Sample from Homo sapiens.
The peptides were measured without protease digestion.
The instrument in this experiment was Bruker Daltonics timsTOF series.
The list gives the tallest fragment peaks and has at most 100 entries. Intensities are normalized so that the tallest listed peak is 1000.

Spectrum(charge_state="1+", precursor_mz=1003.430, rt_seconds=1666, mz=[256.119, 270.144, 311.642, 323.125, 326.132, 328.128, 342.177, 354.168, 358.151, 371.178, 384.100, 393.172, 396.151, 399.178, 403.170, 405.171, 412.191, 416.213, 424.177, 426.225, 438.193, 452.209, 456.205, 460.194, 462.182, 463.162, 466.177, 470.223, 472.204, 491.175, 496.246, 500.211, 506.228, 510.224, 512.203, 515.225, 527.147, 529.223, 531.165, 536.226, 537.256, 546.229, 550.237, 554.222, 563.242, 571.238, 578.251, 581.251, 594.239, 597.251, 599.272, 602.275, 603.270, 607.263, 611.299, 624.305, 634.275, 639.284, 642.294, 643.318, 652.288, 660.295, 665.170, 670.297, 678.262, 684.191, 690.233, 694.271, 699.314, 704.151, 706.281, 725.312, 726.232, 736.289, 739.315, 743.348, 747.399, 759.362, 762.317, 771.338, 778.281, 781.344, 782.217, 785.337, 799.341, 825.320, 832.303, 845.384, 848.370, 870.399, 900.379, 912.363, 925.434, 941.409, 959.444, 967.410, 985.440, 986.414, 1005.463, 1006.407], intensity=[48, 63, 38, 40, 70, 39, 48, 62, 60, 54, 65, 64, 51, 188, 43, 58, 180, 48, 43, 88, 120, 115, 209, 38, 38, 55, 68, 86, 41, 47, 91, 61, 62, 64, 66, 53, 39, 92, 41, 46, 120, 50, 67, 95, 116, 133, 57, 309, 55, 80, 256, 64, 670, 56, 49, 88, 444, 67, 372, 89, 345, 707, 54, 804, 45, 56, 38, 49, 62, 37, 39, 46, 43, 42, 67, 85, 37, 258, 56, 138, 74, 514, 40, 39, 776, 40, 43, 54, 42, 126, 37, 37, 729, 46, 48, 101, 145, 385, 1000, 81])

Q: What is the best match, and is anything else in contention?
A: EDVGPTAEW (99%)

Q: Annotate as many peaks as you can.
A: 270.144 [PTA internal]; 399.178 [PTAE internal]; 405.171 [y3]; 506.228 [y4]; 581.251 [b6-18]; 599.272 [b6]; 603.270 [y5]; 642.294 [y6-18]; 652.288 [b7-18]; 660.295 [y6]; 670.297 [b7]; 759.362 [y7]; 771.338 [a8]; 781.344 [b8-18]; 799.341 [b8]; 985.440 [precursor-18]; 986.414 [precursor-17]

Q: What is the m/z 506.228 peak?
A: What appears at m/z 506.228 is y4, namely the last 4 residues (TAEW), charge 1+.

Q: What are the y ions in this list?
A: y3, y4, y5, y6 and y7.

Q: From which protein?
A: Kinesin light chain 2 (KLC2, Q9H0B6), residues 524 to 532.

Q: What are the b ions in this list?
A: b6, b7 and b8.